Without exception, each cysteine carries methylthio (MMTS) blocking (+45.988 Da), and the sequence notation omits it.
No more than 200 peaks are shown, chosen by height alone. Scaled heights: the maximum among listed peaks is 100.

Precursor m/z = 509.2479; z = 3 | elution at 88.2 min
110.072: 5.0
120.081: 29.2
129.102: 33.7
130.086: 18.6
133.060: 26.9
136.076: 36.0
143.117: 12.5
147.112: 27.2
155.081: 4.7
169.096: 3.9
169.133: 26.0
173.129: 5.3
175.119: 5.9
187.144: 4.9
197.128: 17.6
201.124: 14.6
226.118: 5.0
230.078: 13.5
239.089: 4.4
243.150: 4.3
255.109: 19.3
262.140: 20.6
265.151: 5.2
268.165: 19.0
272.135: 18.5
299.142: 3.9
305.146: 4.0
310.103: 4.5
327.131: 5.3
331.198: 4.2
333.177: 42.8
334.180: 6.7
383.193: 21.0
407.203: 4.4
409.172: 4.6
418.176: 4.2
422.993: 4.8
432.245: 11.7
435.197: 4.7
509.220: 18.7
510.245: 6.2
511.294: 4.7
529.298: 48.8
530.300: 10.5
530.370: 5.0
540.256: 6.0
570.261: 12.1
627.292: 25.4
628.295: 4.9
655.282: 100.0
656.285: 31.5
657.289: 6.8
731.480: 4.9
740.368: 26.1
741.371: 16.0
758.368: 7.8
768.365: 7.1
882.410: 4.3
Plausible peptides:
#1 DRYYGINDPVADK [very strong]
Modifications: none
Theoretical neutral mass: 1524.7209 Da
Precursor mass error: +0.7 ppm
Explained intensity: 76%
Precursor neutral mass: 1524.722 Da
Residues whose order the peaks leave open: D1-R2, Y4-G5
Fragment ions: [(147.112, "y1"), (262.140, "y2"), (333.177, "y3"), (432.245, "y4"), (529.298, "y5"), (265.151, "y5 2+"), (758.368, "y7"), (272.135, "b2"), (435.197, "b3"), (655.282, "b5"), (768.365, "b6"), (882.410, "b7"), (129.102, "y1-H2O"), (130.086, "y1-NH3"), (627.292, "y6-NH3"), (255.109, "b2-NH3"), (418.176, "b3-NH3"), (407.203, "a3"), (740.368, "a6"), (169.133, "int PV-CO"), (197.128, "int PV"), (230.078, "int ND"), (268.165, "int PVA"), (327.131, "int YY"), (383.193, "int DPVA"), (540.256, "int RYYG"), (136.076, "Imm-Y"), (334.180, "y3 13C"), (530.300, "y5 13C"), (628.295, "y6-NH3 13C"), (656.285, "b5 13C"), (657.289, "b5 13C2"), (741.371, "a6 13C")]

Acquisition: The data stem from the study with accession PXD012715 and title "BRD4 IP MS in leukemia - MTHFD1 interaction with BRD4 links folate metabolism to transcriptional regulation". Derived from Homo sapiens. Cleaved with trypsin. Recorded with HCD fragmentation (instrument: Q Exactive).